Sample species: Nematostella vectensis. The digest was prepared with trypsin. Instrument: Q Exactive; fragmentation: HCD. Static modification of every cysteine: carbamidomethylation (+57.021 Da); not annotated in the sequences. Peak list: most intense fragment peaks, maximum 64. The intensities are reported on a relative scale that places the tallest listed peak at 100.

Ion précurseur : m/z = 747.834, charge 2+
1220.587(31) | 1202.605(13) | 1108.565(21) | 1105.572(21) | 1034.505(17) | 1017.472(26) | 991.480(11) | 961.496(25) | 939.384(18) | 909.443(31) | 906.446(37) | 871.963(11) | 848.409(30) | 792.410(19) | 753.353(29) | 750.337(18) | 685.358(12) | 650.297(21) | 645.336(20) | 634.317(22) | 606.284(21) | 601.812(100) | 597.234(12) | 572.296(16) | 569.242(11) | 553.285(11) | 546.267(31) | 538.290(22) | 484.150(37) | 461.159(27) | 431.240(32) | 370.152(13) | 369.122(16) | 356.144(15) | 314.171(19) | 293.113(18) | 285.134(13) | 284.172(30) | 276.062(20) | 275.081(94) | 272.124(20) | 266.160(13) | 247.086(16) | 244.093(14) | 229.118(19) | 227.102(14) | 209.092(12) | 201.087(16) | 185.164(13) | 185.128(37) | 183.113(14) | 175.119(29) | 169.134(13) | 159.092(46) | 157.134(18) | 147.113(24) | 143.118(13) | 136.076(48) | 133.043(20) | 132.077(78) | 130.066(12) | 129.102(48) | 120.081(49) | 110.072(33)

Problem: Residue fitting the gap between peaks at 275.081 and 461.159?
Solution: The interval measures 186.078 and matches tryptophan (W), residue mass 186.079.

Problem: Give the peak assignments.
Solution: 147.113 [y_1+ +K] | 284.172 [y_2+ +H] | 431.240 [y_3+ +F] | 546.267 [y_4+ +D] | 645.336 [y_5+ +V] | 792.410 [y_6+ +F] | 906.446 [y_7+ +N] | 1034.505 [y_8+ +Q] | 1220.587 [y_9+ +W] | 275.081 [b_2+ +NC] | 461.159 [b_3+ +W] | 129.102 [y_1-H2O+] | 266.160 [y_2-H2O+] | 1017.472 [y_8-NH3+] | 247.086 [a_2+] | 110.072 [Imm-H] | 120.081 [Imm-F] | 133.043 [Imm-C(cam)] | 159.092 [Imm-W]

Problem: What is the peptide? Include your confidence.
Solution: NCWQNFVDFHK - 0.99

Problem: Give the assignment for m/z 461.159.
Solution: Identity of m/z 461.159: b_3+ - the first 3 residues (NCW), charge 1+.

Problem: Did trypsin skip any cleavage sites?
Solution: None present.